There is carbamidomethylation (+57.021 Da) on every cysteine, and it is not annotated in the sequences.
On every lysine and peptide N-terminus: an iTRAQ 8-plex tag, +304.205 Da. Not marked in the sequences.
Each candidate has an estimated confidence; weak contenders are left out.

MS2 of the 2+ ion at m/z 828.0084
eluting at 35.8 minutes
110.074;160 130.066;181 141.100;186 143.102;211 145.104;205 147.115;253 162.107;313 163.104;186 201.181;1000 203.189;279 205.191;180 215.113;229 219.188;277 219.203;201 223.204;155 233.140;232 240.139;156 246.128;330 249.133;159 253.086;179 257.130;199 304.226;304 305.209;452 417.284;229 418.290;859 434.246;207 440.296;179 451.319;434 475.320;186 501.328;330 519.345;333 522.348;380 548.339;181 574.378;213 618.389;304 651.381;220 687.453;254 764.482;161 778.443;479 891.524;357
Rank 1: LTVCILEAK
Probability correct: 0.99
Other candidates: nothing close
Modifications: only the fixed ones
Precursor mass error: +4.4 ppm
Matched intensity: 18%
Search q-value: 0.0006
From protein: Synaptotagmin-2 (Syt2, P29101)
Protein's organism: Rattus norvegicus
Interpreted peaks:
110.074;160 [n/a] 130.066;181 [n/a] 141.100;186 [n/a] 143.102;211 [n/a] 145.104;205 [n/a] 147.115;253 [n/a] 162.107;313 [n/a] 163.104;186 [n/a] 201.181;1000 [n/a] 203.189;279 [n/a] 205.191;180 [n/a] 215.113;229 [n/a] 219.188;277 [n/a] 219.203;201 [n/a] 223.204;155 [n/a] 233.140;232 [n/a] 240.139;156 [n/a] 246.128;330 [n/a] 249.133;159 [n/a] 253.086;179 [n/a] 257.130;199 [n/a] 304.226;304 [n/a] 305.209;452 [n/a] 417.284;229 [n/a] 418.290;859 [n/a] 434.246;207 [n/a] 440.296;179 [n/a] 451.319;434 [y1] 475.320;186 [n/a] 501.328;330 [b2-H2O] 519.345;333 [b2] 522.348;380 [n/a] 548.339;181 [n/a] 574.378;213 [n/a] 618.389;304 [n/a] 651.381;220 [n/a] 687.453;254 [n/a] 764.482;161 [y4] 778.443;479 [b4] 891.524;357 [b5]

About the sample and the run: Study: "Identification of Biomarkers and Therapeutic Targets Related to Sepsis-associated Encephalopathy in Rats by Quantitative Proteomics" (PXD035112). Derived from Rattus norvegicus. Whole brains (3 pooled per tube) lysed in SDS buffer, reduced, alkylated, trypsin digested, iTRAQ 8-plex labelled, high-pH reversed-phase fractionated into 12 fractions, nano-LC C18 with data-dependent acquisition on a TripleTOF 5600. Proteins were subjected to digestion with trypsin. MS used: TripleTOF 5600.